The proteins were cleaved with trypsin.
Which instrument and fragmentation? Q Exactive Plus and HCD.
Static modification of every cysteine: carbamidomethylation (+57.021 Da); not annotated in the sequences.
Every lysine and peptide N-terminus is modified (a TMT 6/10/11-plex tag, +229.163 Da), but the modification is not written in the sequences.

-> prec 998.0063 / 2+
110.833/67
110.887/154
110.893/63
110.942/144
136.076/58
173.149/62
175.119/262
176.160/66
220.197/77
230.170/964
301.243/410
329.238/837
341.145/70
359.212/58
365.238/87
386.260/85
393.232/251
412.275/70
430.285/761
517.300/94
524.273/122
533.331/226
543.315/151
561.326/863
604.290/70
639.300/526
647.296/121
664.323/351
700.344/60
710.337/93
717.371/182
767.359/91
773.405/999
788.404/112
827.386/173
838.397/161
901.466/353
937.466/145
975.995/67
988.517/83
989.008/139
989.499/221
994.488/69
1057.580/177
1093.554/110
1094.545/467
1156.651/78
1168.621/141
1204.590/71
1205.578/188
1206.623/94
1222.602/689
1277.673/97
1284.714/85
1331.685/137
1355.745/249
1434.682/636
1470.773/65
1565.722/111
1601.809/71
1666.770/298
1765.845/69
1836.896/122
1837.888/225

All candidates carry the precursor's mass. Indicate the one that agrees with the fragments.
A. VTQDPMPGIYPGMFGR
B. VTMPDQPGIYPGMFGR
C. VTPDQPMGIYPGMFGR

VTMPDQPGIYPGMFGR, option B. Ion types: b and y; matched: 11 for A, 15 for B and 9 for C.

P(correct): 0.99
Annotated peaks: y1 175.119; y6 664.323; y7 827.386; y10 1094.545; y11 1222.602; y13 1434.682; y14 1565.722; y15 1666.770; b1 329.238; b2 430.285; b3 561.326; b5 773.405; b6 901.466; b9 1168.621; b10 1331.685; y6-17 647.296; y11-17 1205.578; b2-18 412.275; b3-18 543.315; a1 301.243; a3 533.331; parent-17^2 989.499; internal PDQ 341.145; imm Y 136.076; whole tag 230.170